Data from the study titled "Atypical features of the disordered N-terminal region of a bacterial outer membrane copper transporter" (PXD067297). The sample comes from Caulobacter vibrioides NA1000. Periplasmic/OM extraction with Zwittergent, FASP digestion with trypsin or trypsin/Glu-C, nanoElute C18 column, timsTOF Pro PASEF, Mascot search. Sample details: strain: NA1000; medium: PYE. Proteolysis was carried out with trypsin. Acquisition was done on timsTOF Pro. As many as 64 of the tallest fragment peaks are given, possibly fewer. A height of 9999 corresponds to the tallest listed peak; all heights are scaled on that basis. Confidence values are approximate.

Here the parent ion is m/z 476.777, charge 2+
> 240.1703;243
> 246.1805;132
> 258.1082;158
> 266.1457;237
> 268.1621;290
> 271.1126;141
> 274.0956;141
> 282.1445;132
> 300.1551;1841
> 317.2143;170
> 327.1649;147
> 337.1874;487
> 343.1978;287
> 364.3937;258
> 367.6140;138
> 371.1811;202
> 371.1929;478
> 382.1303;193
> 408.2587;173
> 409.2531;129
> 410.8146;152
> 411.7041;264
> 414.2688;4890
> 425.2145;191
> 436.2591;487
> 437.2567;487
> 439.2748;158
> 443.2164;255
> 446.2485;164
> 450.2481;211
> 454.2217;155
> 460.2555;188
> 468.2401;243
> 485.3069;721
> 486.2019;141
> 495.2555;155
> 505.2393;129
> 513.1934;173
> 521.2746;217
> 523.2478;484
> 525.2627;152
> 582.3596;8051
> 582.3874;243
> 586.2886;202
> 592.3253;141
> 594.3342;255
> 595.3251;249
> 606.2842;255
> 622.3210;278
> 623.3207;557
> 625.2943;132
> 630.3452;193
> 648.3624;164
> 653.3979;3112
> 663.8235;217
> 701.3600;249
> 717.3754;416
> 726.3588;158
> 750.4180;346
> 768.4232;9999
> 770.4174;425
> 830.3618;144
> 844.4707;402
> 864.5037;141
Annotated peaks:
768.4232 y8
582.3596 y6
414.2688 y4
653.3979 y7
300.1551 b3
485.3069 y5
337.1874 internal APAP
371.1929 b4
750.4180 y8-H2O
343.1978 a4
468.2401 b5
521.2746 b6-H2O
317.2143 y3
246.1805 y2
282.1445 b3-H2O
Rank 1: AIDAPAPAVK
Posterior probability: 99%
Mods: none
Calculated monoisotopic mass: 951.5389 Da
Cleavages seen: 7 of 9
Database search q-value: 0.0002
Protein: Small ribosomal subunit protein bS6 (rpsF, B8GVN6)
Residues: 64-73
Neutral mass: 951.539 Da
Specificity: one end was not made by the enzyme
Residues whose order the peaks leave open: A1-I2, V9-K10